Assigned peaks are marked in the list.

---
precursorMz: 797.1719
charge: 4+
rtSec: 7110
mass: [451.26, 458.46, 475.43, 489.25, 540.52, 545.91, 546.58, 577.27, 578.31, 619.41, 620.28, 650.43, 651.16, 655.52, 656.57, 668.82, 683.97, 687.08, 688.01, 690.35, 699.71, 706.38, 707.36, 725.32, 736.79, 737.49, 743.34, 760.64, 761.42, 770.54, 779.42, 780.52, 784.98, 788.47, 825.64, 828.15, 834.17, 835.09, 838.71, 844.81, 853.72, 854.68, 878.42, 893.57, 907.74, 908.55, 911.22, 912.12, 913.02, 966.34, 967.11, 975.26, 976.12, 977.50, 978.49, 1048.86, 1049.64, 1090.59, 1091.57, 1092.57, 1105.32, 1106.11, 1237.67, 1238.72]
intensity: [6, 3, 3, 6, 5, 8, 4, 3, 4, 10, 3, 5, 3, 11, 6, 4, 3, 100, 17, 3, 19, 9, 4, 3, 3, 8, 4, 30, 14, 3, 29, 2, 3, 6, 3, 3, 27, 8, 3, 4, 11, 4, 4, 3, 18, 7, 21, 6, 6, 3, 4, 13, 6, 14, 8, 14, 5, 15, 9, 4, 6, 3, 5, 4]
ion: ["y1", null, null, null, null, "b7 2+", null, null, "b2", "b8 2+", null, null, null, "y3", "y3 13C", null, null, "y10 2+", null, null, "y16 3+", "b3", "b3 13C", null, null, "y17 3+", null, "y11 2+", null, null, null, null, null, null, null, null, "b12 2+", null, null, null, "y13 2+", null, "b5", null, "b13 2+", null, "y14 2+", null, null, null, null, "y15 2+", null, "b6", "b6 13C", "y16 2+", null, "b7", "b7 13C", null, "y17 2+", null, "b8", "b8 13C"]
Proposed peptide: [+304.2071]-C[+57.0215]LQN[+0.9840]GVLFQDDAFPPVSHSLGFK[+304.2071] 95%
Formula: C133[13C]14H223N31[15N]4O41S
Theoretical neutral mass: 3184.6513 Da
Precursor error: +2.3 ppm
Bond coverage: 12 of 22
Precursor neutral mass: 3184.658 Da

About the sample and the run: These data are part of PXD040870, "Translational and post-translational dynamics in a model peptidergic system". Species sampled: Rattus norvegicus. The sample: strain: Sprague Dawley; material: supraoptic nucleus (neuronal cell bodies); group: treatments mixed within TMT plex: control and 48 h water deprivation; fraction: 13. The protein sample was treated with trypsin for digestion. Which instrument and fragmentation? Orbitrap Fusion Lumos and CID. Fragment m/z values are accurate only to about 0.5.